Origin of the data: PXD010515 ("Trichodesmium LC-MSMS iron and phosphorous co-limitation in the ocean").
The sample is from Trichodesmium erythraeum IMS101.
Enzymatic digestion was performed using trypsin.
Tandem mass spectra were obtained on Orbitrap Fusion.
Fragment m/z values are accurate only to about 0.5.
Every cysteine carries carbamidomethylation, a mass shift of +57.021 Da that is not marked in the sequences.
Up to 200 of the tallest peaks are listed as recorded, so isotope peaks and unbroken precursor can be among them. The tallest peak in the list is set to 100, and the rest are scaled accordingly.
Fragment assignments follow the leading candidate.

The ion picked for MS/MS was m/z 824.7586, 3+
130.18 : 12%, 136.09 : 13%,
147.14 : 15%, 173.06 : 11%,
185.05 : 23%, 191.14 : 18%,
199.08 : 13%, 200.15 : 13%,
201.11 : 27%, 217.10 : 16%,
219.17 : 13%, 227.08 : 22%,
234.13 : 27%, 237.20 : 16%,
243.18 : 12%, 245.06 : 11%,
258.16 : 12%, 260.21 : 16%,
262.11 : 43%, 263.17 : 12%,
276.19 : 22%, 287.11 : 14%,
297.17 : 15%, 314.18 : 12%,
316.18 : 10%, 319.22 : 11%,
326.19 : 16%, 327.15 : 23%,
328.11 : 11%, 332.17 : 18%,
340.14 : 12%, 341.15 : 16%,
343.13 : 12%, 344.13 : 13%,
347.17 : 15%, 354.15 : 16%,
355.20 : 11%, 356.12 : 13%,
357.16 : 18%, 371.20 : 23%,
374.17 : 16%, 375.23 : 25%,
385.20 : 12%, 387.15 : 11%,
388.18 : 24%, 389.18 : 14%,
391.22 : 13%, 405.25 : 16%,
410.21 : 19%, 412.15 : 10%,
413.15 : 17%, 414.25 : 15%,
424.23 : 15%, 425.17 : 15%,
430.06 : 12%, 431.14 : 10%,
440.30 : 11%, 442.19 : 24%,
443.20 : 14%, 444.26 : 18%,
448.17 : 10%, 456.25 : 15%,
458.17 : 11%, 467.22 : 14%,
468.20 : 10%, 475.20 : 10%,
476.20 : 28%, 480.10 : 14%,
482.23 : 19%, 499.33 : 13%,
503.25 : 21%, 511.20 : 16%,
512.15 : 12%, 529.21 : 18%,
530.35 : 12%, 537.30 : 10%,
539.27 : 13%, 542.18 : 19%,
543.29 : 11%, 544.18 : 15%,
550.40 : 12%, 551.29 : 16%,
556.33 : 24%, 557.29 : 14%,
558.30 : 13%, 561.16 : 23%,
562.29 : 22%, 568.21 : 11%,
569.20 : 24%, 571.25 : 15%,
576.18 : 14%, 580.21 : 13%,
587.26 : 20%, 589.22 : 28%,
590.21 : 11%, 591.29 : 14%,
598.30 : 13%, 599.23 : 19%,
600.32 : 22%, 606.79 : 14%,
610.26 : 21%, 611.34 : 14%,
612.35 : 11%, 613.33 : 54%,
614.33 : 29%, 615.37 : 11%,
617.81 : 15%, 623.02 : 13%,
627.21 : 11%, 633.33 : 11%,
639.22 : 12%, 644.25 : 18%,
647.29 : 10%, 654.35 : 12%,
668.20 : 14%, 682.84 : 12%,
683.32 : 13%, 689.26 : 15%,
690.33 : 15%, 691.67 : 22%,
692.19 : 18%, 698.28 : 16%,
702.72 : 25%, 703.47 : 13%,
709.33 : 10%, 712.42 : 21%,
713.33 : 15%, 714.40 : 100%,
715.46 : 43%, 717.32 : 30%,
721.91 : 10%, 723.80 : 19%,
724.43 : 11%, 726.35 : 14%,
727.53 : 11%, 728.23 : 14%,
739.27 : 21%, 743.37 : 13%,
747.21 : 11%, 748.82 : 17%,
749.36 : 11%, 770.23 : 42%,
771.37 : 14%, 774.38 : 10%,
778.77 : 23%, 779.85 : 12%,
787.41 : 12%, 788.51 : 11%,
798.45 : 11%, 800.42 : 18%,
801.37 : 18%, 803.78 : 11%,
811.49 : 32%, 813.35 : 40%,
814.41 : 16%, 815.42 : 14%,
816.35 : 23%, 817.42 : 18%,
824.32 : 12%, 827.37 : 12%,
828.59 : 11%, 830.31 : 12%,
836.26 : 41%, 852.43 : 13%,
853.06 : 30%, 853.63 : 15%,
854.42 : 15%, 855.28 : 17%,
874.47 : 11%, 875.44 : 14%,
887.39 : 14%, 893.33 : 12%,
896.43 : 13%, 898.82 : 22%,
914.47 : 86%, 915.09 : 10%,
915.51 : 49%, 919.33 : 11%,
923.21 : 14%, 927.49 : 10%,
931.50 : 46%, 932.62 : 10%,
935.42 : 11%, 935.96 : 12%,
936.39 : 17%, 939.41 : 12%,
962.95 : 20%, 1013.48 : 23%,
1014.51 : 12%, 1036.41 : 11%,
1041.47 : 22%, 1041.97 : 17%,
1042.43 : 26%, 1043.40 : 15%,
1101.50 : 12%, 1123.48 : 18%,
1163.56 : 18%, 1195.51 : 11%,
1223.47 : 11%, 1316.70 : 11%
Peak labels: 147.14 [y1 +K]; 260.21 [y2 +L]; 388.18 [y3 +Q]; 556.33 [y5 +PA]; 613.33 [y6 +G]; 714.40 [y7 +T]; 813.35 [y8 +V]; 914.47 [y9 +T]; 1013.48 [y10 +V]; 219.17 [b2 +AF]; 276.19 [b3 +G]; 347.17 [b4 +A]; 476.20 [b5 +E]; 589.22 [b6 +I]; 717.32 [b7 +Q]; 816.35 [b8 +V]; 931.50 [b9 +D]; 1163.56 [b23^2+]; 201.11 [b2-H2O]; 571.25 [b6-H2O]; 590.21 [b6 isotope]; 614.33 [y6 isotope]; 715.46 [y7 isotope]; 814.41 [y8 isotope]; 932.62 [b9 isotope]; 1014.51 [y10 isotope]
Top hit: AFGAEIQVDPETNSVTVTGPAQLK - very high
Formula: C108H174N28O38; Bond coverage: 17 of 23; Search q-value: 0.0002; Protein match: 3-phosphoshikimate 1-carboxyvinyltransferase (aroA, Q10VA4); Protein's organism: Trichodesmium erythraeum; Measured neutral mass: 2471.254 Da